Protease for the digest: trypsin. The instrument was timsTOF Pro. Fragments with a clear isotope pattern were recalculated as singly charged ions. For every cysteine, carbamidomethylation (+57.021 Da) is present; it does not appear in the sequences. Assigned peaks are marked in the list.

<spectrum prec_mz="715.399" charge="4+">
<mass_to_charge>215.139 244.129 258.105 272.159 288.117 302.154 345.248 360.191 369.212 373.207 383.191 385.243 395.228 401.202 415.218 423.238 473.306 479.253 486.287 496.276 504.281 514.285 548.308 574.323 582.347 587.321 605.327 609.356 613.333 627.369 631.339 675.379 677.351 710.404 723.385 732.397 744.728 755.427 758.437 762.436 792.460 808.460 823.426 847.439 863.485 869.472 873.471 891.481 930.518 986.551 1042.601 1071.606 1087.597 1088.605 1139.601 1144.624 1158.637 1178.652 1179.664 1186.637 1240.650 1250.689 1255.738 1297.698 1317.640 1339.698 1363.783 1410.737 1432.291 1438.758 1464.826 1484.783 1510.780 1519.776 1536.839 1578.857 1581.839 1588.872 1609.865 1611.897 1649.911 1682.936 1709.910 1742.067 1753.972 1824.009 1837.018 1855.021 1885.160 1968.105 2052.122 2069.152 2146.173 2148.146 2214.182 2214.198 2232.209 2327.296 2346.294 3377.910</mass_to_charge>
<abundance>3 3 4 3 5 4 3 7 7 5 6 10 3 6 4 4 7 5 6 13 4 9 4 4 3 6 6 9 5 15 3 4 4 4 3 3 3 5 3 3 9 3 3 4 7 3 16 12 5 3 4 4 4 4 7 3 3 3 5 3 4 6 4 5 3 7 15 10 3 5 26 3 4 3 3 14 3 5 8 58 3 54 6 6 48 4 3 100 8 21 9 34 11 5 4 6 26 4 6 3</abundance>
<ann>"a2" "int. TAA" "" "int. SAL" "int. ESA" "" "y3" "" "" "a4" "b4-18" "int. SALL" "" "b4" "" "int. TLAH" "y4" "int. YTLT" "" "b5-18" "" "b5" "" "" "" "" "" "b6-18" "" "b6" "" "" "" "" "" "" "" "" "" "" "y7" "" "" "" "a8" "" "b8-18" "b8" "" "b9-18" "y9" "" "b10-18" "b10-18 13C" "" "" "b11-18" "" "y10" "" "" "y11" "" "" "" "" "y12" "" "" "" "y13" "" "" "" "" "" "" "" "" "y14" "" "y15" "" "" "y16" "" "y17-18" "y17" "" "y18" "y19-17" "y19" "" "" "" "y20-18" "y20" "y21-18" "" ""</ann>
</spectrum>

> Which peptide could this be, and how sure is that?
LESALLYTLTAAFTLAHIHYGVQVVK
Reliability: 0.99